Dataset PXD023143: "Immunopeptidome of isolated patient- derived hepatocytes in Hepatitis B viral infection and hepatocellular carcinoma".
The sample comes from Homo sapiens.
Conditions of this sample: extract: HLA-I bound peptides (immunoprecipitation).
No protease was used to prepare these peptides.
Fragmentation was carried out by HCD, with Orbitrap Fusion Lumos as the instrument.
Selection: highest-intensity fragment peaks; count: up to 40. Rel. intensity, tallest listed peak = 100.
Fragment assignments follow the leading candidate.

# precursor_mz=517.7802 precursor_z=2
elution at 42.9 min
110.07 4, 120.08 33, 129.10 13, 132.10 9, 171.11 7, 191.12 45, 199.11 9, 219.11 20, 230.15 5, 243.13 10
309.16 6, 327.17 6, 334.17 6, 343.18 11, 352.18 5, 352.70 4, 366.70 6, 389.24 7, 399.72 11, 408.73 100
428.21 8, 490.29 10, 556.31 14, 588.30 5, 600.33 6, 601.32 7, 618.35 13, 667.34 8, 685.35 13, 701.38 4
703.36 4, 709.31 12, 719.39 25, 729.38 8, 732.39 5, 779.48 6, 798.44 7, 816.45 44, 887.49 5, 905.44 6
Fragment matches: 132.10 -> y1, 389.24 -> y3, 490.29 -> y4, 618.35 -> y5, 719.39 -> y6, 816.45 -> y7, 408.73 -> y7²⁺, 887.49 -> y8, 219.11 -> b2, 243.13 -> y2-H2O, 600.33 -> y5-H2O, 601.32 -> y5-NH3, 701.38 -> y6-H2O, 798.44 -> y7-H2O, 399.72 -> y7-H2O²⁺, 191.12 -> a2, 171.11 -> internal PT-CO, 199.11 -> internal PT, 230.15 -> internal TK, 309.16 -> internal PTQ-H2O, 327.17 -> internal PTQ, 428.21 -> internal PTQT, 556.31 -> internal PTQTK, 685.35 -> internal PTQTKE, 120.08 -> F immonium
Rank 1: FAPTQTKEL [99%]
Modifications: none | Calculated monoisotopic mass: 1033.5444 Da | Explained intensity: 80% | Bonds covered: 7 of 8 | Source protein: Band 4.1-like protein 2 (EPB41L2, O43491) | Location: 363-371 | Organism: Homo sapiens | Order not fixed by the main ion series: K7-E8